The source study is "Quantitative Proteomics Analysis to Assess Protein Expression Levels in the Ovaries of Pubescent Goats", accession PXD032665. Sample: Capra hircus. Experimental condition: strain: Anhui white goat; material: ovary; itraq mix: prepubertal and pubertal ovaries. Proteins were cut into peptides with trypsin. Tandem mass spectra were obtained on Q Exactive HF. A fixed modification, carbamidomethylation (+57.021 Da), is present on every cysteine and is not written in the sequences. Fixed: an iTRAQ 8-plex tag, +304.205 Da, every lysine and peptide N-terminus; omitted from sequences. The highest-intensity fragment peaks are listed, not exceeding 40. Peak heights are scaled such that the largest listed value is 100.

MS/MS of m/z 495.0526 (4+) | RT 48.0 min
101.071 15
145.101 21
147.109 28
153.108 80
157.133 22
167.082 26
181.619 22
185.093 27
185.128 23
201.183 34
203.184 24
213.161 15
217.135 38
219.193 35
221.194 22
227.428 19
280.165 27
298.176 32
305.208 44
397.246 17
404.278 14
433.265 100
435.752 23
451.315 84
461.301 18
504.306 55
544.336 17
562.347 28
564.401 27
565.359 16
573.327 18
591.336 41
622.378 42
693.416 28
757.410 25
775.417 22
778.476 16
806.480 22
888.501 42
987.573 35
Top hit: QASPSIVIALAGNK (prob. 99%)
Backbone bonds with an ion: 10 of 13 | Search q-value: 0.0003 | Observed mass: 1976.181 Da | Residues the ladder does not order: P4-S5, I8-L10
Fragment ions: {"imm(Q)": 101.071, "internal IA-CO": 157.133, "internal SP-H2O": 167.082, "internal SP": 185.093, "internal IA": 185.128, "internal PSI-H2O": 280.165, "internal PSI": 298.176, "cleaved tag": 305.208, "b(1)": 433.265, "y(1)": 451.315, "b(2)": 504.306, "y(2)": 565.359, "b(3)-H2O": 573.327, "b(3)": 591.336, "y(3)": 622.378, "y(4)": 693.416, "b(5)-H2O": 757.410, "b(5)": 775.417, "b(6)": 888.501, "b(7)": 987.573}